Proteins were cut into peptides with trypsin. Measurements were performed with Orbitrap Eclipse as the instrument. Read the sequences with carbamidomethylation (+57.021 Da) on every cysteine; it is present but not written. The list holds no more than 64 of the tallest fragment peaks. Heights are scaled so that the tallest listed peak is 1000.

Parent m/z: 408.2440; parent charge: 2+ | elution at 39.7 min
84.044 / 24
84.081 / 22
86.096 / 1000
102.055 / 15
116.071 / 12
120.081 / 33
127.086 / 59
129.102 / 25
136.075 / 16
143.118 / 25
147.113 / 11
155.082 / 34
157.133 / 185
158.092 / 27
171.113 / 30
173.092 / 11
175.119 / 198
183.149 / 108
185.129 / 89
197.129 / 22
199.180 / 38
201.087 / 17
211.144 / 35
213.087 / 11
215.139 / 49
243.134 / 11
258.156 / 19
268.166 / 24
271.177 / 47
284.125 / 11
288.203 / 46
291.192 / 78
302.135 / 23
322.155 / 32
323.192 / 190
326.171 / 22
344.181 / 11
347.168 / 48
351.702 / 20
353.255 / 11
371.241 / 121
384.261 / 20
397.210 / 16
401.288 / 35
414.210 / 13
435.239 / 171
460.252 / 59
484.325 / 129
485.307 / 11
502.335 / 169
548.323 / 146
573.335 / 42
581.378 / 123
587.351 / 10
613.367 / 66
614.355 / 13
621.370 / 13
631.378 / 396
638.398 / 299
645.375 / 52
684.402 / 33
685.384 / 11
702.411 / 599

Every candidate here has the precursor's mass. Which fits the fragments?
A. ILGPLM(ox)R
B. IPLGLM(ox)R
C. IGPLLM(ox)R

Answer: C
b and y ions matched to peaks: 5 for A, 6 for B and 9 for C.

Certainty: very high
Peak annotations: y1 at 175.119, y2 at 322.155, y3 at 435.239, y4 at 548.323, y5 at 645.375, y5 2+ at 323.192, y6 2+ at 351.702, b2 at 171.113, b3 at 268.166, y1-NH3 at 158.092, y2-CH4SO at 258.156, y3-CH4SO at 371.241, y4-CH4SO at 484.325, y5-CH4SO at 581.378, y5-CH4SO 2+ at 291.192, y6-CH4SO at 638.398, a2 at 143.118, int. GP-CO at 127.086, int. GP at 155.082, int. PL-CO at 183.149, int. PL at 211.144, imm L/I at 86.096